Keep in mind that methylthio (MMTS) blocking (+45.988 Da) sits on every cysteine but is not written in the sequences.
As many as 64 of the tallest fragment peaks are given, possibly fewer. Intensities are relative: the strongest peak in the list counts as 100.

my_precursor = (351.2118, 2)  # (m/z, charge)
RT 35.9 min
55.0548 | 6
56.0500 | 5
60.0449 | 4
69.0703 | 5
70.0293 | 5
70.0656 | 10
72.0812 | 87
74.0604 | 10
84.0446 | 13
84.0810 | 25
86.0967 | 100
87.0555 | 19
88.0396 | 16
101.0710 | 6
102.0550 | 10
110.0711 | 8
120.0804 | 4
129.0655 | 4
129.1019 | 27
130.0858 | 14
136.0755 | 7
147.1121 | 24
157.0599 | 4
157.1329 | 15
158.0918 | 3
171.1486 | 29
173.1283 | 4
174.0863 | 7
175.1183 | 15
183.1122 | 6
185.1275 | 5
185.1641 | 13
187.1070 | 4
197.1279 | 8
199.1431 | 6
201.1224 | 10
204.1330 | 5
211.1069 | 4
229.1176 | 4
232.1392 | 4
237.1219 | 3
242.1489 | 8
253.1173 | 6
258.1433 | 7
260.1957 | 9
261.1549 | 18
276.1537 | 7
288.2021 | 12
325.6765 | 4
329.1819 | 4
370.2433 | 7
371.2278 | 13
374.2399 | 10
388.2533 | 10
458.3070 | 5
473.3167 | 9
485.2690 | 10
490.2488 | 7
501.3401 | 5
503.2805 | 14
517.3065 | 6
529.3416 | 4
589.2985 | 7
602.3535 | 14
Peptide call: VVELGGK (favoured, 75%); alternatively VVEIGGK (outside chance, 20%)
These differ only by I and L, which have the same mass.
Measured neutral mass: 700.409 Da
Peaks accounted for (first sequence): 147.1121 y1 +K | 204.1330 y2 +G | 261.1549 y3 +G | 374.2399 y4 +L | 503.2805 y5 +E | 602.3535 y6 +V | 199.1431 b2 +VV | 129.1019 y1-H2O | 130.0858 y1-NH3 | 187.1070 y2-NH3 | 485.2690 y5-H2O | 171.1486 a2 | 201.1224 internal VE-CO | 211.1069 internal VE-H2O | 229.1176 internal VE | 72.0812 imm(V) | 84.0446 imm(E-H2O) | 84.0810 imm(K-NH3) | 86.0967 imm(L/I) | 102.0550 imm(E)

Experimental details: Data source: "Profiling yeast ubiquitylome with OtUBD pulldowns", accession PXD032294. The biological source of the sample is Saccharomyces cerevisiae. Sample details: material: whole cell lysate, affinity pulldown eluate; medium: YPD; time: mid-exponential phase. Protease for the digest: trypsin. Spectra from Q Exactive.